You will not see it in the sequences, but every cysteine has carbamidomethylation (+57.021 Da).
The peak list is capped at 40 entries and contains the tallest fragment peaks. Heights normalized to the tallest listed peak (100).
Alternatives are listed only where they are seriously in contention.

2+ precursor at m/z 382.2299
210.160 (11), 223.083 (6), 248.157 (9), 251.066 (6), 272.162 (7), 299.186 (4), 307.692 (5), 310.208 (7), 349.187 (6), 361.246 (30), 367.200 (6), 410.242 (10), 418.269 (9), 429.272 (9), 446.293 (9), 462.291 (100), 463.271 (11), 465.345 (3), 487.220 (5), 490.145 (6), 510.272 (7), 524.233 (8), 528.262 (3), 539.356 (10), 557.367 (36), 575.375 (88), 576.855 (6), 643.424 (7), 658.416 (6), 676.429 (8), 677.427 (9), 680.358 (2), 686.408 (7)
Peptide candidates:
1. STLTLTK (prob. 0.99)
Modified residues: none
Chemical formula: C33H62N8O12
Theoretical neutral mass: 762.4487 Da
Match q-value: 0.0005
Matched peaks:
y2: 248.157
y3: 361.246
y4: 462.291
y5: 575.375
y6: 676.429
y5-H2O: 557.367
y6-H2O: 658.416
TLTL internal: 429.272

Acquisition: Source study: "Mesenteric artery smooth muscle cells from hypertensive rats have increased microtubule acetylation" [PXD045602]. Source species: Rattus norvegicus. Sample conditions: material: mesenteric artery; extract: anti-acetylated tubulin immunoprecipitation, trypsin and Glu-C digest. Protein cleavage by trypsin. Acquisition was done on timsTOF Pro. Where isotope peaks gave a fragment's charge, it was converted to its singly charged m/z.